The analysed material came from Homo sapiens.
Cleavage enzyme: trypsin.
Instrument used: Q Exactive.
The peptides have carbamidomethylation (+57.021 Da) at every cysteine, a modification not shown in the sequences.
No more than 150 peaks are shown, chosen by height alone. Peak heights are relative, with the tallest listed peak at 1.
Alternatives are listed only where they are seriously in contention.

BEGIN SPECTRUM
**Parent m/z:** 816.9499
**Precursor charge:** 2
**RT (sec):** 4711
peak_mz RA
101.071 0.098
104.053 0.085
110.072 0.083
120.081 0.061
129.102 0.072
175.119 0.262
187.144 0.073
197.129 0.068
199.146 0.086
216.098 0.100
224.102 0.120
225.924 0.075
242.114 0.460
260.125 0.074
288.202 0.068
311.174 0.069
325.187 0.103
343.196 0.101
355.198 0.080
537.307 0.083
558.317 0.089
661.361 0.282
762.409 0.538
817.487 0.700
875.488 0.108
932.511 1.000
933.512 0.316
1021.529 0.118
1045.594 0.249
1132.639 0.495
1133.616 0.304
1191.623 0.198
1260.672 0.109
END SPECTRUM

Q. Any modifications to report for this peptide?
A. No, none to report.

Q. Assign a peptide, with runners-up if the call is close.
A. GTTLQSLGLTGGSATIR
Conf.: very strong, 99%

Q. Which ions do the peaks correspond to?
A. 101.071: imm Q | 175.119: y1 | 216.098: int. QS | 242.114: b3-H2O | 260.125: b3 | 288.202: y2 | 325.187: int. TLQ-H2O | 343.196: int. TLQ | 355.198: b4-H2O | 558.317: y12-NH3(2+) | 661.361: y7 | 762.409: y8 | 875.488: y9 | 932.511: y10 | 933.512: y10+i | 1045.594: y11 | 1132.639: y12 | 1260.672: y13

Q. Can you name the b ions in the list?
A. b3.

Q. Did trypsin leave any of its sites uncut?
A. Count: 0.

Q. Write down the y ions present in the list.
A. y1, y2, y7, y8, y9, y10, y11, y12 and y13.